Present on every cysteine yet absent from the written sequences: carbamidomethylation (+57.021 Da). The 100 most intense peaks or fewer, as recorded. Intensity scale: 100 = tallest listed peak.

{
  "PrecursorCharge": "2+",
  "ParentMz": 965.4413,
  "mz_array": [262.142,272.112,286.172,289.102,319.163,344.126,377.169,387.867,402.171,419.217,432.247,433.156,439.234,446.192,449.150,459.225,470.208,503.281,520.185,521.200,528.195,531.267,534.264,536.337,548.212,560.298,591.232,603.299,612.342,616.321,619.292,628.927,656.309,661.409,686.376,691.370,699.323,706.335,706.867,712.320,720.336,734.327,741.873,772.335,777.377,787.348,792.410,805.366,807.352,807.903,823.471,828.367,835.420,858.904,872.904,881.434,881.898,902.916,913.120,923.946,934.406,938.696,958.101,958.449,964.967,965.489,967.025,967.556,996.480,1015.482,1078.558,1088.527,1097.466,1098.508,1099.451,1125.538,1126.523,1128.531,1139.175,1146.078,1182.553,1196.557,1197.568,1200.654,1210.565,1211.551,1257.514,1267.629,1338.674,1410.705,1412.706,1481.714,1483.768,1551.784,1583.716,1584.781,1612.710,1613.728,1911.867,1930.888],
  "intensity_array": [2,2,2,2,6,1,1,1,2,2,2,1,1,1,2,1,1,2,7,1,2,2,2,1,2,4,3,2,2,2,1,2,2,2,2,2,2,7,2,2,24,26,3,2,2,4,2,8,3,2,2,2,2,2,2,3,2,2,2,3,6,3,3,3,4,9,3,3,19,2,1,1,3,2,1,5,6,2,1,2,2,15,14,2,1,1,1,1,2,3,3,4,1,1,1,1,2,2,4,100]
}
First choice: DAMMAK[+86.0368]AEYLCQIGDK, probable
Formula: C81H132N20O28S3
Calculated monoisotopic mass: 1928.8682 Da
Mass error: -0.1 ppm
Protein match: 26S proteasome non-ATPase regulatory subunit 6 (Psmd6, Q99JI4)
Location: 102-117
Precursor neutral mass: 1928.868 Da
Annotated peaks: y(2)+ 262.142, y(3)+ 319.163, y(4)+ 432.247, b(4)+ 449.150, b(5)+ 520.185, y(5)+ 560.298, y(6)+ 720.336, b(6)+ 734.327, b(7)-H2O+ 787.348, b(7)+ 805.366, b(8)+ 934.406, y(8)+ 996.480, b(9)+ 1097.466, y(9)+ 1125.538, a(10)+ 1182.553, y(10)+ 1196.557, y(10)+ isotope 1197.568, b(10)+ 1210.565, y(11)+ 1410.705, y(12)+ 1481.714

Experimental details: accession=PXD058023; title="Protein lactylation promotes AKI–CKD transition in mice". The sample was obtained from Mus musculus. Sample conditions: material: kidney. Proteins were proteolysed with trypsin. Acquisition was done on timsTOF Pro. Fragments with a clear isotope pattern were recalculated as singly charged ions.